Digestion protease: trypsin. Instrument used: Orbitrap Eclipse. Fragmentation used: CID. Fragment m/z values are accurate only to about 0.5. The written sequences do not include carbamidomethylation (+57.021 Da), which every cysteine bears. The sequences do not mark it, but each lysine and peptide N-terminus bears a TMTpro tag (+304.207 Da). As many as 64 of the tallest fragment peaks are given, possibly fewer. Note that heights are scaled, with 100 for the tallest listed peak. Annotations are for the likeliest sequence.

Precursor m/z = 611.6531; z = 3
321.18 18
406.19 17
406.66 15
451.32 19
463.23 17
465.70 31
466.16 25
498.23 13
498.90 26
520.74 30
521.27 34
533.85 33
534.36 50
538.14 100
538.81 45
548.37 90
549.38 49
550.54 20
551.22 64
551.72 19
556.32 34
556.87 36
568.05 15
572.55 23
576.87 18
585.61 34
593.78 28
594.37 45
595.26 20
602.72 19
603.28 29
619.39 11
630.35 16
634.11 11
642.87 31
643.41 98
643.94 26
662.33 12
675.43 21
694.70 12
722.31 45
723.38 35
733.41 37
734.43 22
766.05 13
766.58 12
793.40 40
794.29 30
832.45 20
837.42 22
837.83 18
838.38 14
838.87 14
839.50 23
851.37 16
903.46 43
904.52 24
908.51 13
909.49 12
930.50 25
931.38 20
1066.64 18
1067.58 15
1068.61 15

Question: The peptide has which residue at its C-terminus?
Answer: Arginine, i.e. R.

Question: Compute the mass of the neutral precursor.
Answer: M = (m/z − 1.00728) × 3 = 1831.937 Da.

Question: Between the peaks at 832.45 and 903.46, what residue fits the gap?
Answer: Gap: 71.01 | Match: alanine (A) | Residue mass: 71.04

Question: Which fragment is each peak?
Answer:
- 465.70: y8^2+
- 520.74: b7^2+
- 551.22: y10^2+
- 556.32: b8^2+
- 642.87: y12^2+
- 662.33: b3
- 694.70: b10^2+
- 722.31: y6
- 733.41: b4
- 734.43: b4 isotope
- 793.40: y7
- 832.45: b5
- 903.46: b6
- 904.52: b6 isotope
- 930.50: y8

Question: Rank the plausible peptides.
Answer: {"DELAVAHAFEAAER": 0.99}

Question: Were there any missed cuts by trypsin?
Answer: No, none.

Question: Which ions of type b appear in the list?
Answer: b3, b4, b5, b6, b7, b8 and b10.